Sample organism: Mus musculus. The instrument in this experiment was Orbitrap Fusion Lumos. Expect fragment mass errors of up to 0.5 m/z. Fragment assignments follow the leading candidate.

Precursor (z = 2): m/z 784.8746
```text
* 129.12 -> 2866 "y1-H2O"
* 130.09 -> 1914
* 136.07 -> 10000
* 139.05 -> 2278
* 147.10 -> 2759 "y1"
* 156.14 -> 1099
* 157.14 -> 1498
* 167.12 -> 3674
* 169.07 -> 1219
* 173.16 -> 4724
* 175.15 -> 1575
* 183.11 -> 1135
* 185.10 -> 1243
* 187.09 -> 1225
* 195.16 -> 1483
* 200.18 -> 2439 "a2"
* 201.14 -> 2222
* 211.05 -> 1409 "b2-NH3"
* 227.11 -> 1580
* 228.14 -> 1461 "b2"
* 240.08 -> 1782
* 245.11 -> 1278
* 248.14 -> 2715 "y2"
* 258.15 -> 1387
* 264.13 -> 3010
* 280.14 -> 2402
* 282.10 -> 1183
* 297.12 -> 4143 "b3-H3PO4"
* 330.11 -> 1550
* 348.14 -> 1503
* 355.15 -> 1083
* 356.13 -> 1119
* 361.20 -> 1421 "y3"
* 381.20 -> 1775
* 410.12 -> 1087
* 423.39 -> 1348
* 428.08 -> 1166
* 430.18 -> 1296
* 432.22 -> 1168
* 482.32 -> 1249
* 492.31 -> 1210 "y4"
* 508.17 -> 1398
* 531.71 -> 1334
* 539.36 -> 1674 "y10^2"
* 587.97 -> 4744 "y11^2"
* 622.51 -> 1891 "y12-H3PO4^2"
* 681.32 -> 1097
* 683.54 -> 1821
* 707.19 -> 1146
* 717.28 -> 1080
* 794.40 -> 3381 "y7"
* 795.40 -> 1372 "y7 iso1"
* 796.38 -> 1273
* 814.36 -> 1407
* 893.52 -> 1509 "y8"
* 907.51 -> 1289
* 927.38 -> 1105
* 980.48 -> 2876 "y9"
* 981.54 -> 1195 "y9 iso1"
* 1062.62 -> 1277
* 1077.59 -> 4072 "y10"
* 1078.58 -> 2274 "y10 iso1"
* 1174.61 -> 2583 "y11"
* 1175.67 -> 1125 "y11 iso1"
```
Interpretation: NLS[+79.9663]PPSVSSQMITK (very high, 99%)
Modified residues: phosphorylation on S3
Molecular formula: C63H110N17O25PS
Matched intensity: 39%
Cleavages seen: 10 of 13
From protein: RING finger protein 214 (Rnf214, Q8BFU3)
Location: 46-59
Residues the ladder does not order: N1-L2, S8-Q10